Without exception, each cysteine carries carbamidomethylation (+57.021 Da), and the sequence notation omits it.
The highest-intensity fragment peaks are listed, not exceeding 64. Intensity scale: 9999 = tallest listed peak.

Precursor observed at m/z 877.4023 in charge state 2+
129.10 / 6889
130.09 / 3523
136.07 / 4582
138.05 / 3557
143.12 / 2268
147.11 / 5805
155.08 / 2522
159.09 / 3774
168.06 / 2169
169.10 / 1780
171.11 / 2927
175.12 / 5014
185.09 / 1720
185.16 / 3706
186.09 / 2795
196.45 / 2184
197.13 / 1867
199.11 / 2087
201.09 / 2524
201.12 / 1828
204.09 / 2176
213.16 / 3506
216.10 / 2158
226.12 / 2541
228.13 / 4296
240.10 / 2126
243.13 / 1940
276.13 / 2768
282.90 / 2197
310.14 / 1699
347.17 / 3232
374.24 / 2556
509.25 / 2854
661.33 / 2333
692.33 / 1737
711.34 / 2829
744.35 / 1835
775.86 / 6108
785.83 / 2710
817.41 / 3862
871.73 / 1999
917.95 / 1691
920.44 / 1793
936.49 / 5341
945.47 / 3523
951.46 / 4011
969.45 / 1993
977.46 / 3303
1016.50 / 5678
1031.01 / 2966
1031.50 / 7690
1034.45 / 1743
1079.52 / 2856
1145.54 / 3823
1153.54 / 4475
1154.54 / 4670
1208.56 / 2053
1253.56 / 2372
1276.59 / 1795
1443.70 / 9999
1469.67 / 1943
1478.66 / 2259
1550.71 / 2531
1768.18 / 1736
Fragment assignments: y1 +R 175.12, y6 661.33, y8 +GV 817.41, y9 +Q 945.47, y10 +A 1016.50, y11 +E 1145.54, y12 +M 1276.59, y14 +AM 1478.66, b2 +FQ 276.13, b3 +A 347.17
Best candidate: FQAMMEAQGVANETAR (confidence 0.99)
PTMs: none
Mass error: -1.3 ppm
Intensity explained: 17%
Cleavages seen: 9 of 15
From protein: Thymidine phosphorylase (TYMP, A0A671W9R7)
Residues: 367-382
Residues whose order the peaks leave open: F1-Q2, G9-V10, A11-A15

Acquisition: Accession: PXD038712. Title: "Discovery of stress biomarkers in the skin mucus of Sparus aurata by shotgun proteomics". Sample: Sparus aurata. Conditions of this sample: material: skin mucus; treatment: hypoxia. Protease for the digest: trypsin. Source instrument: Q Exactive.